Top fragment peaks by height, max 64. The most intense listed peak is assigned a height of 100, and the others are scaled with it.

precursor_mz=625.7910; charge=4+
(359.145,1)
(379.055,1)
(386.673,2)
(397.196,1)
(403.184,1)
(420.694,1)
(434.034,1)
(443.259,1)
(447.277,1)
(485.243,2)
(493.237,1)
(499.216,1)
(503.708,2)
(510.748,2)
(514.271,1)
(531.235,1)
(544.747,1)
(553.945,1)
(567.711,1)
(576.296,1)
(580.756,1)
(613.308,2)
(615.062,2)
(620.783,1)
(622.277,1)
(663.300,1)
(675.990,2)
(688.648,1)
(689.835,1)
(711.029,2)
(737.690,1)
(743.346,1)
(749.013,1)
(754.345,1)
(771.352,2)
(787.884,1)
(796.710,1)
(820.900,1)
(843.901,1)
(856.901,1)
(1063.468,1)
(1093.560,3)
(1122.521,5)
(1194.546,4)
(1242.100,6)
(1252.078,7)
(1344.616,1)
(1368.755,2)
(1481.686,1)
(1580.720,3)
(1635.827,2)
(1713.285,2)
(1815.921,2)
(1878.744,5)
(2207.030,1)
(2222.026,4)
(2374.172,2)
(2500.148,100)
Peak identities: -
Rank 1: no reliable match

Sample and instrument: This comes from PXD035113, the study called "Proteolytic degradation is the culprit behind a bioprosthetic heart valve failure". Species sampled: Homo sapiens. Proteins were cut into peptides with trypsin. The instrument was maXis.